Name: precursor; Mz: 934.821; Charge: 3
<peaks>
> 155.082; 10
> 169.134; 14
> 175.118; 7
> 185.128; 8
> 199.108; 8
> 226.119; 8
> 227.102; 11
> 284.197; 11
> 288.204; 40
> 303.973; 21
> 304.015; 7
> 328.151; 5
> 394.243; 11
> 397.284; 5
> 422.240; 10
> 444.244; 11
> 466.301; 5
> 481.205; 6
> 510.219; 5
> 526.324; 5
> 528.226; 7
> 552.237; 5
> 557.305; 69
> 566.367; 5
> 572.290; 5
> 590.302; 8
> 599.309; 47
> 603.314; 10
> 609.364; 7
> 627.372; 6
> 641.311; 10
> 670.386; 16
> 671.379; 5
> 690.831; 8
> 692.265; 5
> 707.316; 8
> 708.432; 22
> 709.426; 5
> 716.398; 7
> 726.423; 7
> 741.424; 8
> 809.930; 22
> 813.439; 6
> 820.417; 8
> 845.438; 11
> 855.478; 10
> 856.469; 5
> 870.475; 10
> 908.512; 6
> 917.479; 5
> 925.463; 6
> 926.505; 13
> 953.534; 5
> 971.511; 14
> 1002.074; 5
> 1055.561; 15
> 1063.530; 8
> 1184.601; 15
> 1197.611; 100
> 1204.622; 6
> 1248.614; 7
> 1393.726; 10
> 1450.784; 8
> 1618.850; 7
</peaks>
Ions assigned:
m/z 175.118: y1+
m/z 288.204: y2+
m/z 557.305: y5+
m/z 670.386: y6+
m/z 741.424: y7+
m/z 870.475: y8+
m/z 971.511: y9+
m/z 1197.611: y11+
m/z 599.309: y11++
m/z 1393.726: y13+
m/z 1618.850: y16+
m/z 809.930: y16++
m/z 185.128: b2+
m/z 284.197: b3+
m/z 397.284: b4+
m/z 526.324: b5+
m/z 627.372: b6+
m/z 855.478: b8+
m/z 926.505: b9+
m/z 1055.561: b10+
m/z 1184.601: b11+
m/z 590.302: y11-H2O++
m/z 609.364: b6-H2O+
m/z 708.432: b7-H2O+
m/z 908.512: b9-H2O+
m/z 155.082: internal GP
m/z 199.108: internal EP-CO
m/z 226.119: internal PAG
m/z 227.102: internal EP
m/z 328.151: internal PET
m/z 422.240: internal PAGPV
m/z 528.226: internal PETEA
m/z 641.311: internal PETEAL
Match: AIVLETVEAEEPAGPVPETEALPGDLR, very high, 99%
Mods: none
Formula: C123H200N30O44
Calculated mass: 2801.4335 Da
Explained intensity: 70%
Protein's organism: Bos taurus
Precursor neutral mass: 2801.441 Da

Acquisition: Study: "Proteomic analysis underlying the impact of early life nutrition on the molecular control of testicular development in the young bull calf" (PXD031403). Source species: Bos taurus. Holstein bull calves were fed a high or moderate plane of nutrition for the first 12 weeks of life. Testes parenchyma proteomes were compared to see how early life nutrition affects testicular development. Recorded for this sample: material: testes parenchyma. The digest was prepared with trypsin. Mass spectrometer: Q Exactive. Fragmentation method: HCD.